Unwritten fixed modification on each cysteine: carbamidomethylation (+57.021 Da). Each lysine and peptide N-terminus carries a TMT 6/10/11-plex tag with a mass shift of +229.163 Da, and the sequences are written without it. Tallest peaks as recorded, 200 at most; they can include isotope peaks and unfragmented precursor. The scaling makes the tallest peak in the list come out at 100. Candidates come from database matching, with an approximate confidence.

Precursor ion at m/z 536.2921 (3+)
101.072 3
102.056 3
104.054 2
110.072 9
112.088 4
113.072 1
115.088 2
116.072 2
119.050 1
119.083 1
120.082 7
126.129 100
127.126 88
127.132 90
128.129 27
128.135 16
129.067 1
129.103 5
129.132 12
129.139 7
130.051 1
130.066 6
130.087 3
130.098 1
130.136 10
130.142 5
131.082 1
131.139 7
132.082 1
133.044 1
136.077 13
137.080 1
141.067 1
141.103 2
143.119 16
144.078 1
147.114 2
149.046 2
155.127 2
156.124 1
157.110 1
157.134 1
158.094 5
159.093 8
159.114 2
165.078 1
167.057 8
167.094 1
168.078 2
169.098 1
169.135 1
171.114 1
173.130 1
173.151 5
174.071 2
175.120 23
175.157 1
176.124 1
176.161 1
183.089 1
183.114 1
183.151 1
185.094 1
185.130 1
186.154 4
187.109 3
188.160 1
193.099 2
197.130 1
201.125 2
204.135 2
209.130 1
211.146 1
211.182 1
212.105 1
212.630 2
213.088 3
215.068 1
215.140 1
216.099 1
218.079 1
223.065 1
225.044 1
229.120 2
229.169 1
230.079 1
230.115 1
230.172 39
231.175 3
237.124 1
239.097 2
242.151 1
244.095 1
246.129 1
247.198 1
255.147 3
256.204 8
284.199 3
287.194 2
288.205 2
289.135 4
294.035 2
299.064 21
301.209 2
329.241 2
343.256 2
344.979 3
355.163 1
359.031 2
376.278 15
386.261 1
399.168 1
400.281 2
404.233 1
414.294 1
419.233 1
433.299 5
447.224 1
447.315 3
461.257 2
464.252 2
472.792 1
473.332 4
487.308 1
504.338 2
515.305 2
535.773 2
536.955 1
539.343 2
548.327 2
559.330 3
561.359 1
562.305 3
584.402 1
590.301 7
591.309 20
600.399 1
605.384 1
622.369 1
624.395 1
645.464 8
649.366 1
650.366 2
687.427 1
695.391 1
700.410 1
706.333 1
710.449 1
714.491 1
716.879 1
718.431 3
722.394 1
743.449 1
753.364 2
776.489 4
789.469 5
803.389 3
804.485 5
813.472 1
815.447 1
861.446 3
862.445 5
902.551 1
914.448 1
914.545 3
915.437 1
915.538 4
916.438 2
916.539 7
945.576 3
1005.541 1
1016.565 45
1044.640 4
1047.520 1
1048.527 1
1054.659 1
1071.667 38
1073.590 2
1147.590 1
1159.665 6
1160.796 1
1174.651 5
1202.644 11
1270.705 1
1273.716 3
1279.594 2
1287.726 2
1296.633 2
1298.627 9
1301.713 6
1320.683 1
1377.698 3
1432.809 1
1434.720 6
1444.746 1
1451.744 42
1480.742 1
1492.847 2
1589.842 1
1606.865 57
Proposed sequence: GCKPDWVMR - 98%
Mass error: +1.2 ppm
Explained intensity: 57%
Bond coverage: 8 of 8
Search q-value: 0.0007
Termini: one end was not made by the enzyme
Peak assignments: y_1 (175.120); y_4 (591.309); y_5 (706.333); y_6 (803.389); y_8 (1320.683); b_1 (287.194); b_2 (447.224); b_3 (804.485); b_5 (1016.565); b_6 (1202.644); b_7 (1301.713); b_8^2+ (716.879); y_1-H2O (157.110); y_1-NH3 (158.094); y_2-NH3 (289.135); a_2 (419.233); a_3 (776.489); a_6 (1174.651); a_7 (1273.716); parent (1606.865); int. PDW (399.168); imm(M) (104.054); imm(R-NH3) (112.088); imm(C(cam)) (133.044); imm(W) (159.093); cleaved tag (230.172); reporter ion (126.129); reporter ion (127.126); reporter ion (127.132); reporter ion (128.129); reporter ion (128.135); reporter ion (129.132); reporter ion (129.139); reporter ion (130.136); reporter ion (130.142); reporter ion (131.139); y_1 M+1 (176.124); cleaved tag M+1 (231.175)

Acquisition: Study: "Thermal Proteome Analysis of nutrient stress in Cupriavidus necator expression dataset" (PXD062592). Organism of origin: Cupriavidus necator H16. Peptides were generated by digestion with trypsin. The experiment used Q Exactive as its mass spectrometer. These are deconvoluted peaks, so an ion of higher charge, the precursor included, can appear at its 1+ m/z.